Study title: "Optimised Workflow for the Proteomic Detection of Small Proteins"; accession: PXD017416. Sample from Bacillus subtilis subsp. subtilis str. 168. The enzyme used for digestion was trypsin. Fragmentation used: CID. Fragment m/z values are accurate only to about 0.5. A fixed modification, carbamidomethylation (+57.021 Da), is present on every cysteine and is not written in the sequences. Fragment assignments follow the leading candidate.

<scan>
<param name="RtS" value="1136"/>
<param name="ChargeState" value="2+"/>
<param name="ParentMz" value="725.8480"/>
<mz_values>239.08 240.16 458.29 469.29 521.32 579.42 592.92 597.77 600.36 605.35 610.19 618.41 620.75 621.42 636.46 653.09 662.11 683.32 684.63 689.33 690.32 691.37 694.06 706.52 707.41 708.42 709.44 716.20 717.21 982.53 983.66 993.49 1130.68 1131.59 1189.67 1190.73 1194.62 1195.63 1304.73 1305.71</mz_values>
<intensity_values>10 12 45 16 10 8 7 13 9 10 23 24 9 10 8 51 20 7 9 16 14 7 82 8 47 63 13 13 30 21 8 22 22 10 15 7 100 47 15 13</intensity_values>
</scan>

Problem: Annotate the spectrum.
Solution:
  239.08 b2-18
  240.16 b2-17
  458.29 y4
  469.29 b4
  597.77 y10^2
  605.35 y5
  653.09 b11^2 or y11-18^2
  662.11 y11^2
  689.33 y6-17
  706.52 y6
  717.21 p-18^2
  982.53 y8
  983.66 y8 isotope
  993.49 b8
  1189.67 b10
  1190.73 b10 isotope
  1194.62 y10
  1195.63 y10 isotope
  1304.73 b11
  1305.71 b11 isotope

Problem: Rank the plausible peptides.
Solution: KQPDM(ox)ETFPVDK (confidence 99%)

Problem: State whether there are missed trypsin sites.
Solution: 1 left uncut: after K1.

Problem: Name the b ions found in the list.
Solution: b4, b8, b10 and b11.

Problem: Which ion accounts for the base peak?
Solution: At m/z 1194.62: y10, corresponding to the last 10 residues (PDMETFPVDK), charge 1+.

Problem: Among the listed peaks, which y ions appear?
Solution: y4, y5, y6, y8, y10 and y11.